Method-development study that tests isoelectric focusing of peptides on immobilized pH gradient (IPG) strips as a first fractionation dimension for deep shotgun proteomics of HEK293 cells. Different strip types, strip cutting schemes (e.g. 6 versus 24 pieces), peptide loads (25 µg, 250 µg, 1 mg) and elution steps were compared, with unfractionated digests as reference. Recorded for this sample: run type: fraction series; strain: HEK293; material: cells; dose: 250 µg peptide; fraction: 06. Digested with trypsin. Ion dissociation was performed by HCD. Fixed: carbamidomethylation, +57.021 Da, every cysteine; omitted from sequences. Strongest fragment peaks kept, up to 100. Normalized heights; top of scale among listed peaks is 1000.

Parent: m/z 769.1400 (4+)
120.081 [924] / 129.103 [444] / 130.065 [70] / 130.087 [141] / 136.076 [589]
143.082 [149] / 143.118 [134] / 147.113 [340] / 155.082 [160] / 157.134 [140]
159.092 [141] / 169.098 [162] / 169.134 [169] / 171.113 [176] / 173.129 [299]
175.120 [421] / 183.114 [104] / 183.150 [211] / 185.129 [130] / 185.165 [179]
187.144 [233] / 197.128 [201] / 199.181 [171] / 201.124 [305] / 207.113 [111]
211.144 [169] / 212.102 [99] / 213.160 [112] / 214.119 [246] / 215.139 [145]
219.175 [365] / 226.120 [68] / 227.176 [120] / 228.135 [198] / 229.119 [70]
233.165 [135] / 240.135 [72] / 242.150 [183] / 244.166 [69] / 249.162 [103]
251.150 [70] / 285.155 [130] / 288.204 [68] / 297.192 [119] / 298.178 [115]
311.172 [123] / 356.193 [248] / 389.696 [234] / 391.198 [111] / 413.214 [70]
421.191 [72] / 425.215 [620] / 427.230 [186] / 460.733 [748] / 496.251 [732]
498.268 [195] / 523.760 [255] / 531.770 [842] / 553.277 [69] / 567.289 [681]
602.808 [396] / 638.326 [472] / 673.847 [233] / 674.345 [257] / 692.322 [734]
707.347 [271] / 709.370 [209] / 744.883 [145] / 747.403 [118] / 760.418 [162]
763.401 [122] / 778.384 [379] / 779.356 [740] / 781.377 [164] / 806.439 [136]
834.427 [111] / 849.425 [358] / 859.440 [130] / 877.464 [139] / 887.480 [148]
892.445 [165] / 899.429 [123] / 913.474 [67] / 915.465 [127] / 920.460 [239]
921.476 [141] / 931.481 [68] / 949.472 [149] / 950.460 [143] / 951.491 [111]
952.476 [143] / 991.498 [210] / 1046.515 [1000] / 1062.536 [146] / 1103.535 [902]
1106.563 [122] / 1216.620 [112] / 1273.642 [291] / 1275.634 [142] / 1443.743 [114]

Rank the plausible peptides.
VHEGAAAAAAAAAAAAAAAAAGLGLGPGLSPASMMR
Match confidence: very likely

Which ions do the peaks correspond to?
y1 = 175.120 | y6 = 692.322 | y7 = 779.356 | y8 = 892.445 | y10 = 1046.515 | y10^2+ = 523.760 | y11 = 1103.535 | y12 = 1216.620 | y13 = 1273.642 | y15 = 1443.743 | b4^2+ = 212.102 | b8 = 707.347 | b9 = 778.384 | b9^2+ = 389.696 | b10 = 849.425 | b10^2+ = 425.215 | b11 = 920.460 | b11^2+ = 460.733 | b12 = 991.498 | b12^2+ = 496.251 | b13 = 1062.536 | b13^2+ = 531.770 | b14^2+ = 567.289 | b15^2+ = 602.808 | b16^2+ = 638.326 | b17^2+ = 673.847 | b18^2+ = 709.370 | b19^2+ = 744.883 | int. AA = 143.082 | int. GL-CO = 143.118 | int. GP = 155.082 | int. PA = 169.098 | int. GL = 171.113 | int. LS-CO = 173.129 | int. LS-H2O = 183.114 | int. LS = 201.124 | int. AAA = 214.119 | int. GLG = 228.135 | int. AGL = 242.150 | int. AAAA = 285.155 | int. LSP = 298.178 | b17^2+ M+1 = 674.345